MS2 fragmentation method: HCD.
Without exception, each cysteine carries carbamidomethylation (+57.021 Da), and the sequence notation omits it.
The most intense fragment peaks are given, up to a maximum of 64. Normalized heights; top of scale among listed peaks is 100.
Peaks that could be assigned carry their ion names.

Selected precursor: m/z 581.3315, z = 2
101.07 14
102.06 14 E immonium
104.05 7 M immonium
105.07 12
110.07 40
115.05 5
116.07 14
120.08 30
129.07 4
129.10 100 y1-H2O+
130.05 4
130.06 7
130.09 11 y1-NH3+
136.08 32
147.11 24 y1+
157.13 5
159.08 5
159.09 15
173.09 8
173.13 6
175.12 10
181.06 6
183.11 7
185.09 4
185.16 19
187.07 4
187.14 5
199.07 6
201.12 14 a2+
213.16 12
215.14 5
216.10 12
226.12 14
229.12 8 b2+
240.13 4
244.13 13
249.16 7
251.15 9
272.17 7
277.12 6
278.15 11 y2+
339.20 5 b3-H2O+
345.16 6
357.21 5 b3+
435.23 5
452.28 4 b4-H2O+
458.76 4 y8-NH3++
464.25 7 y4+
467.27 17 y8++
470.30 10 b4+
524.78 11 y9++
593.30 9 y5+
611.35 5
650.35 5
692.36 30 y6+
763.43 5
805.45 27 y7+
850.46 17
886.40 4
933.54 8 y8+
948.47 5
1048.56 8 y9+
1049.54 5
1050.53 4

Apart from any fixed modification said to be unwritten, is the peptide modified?
No, none to report.

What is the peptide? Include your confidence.
IDKLVESVMK 99%

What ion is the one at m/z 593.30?
m/z 593.30 is due to y5+, that is, the last 5 residues (ESVMK), charge 1+.

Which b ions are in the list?
b2, b3 and b4.

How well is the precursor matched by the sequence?
Expected m/z 581.3310; deviation +0.8 ppm.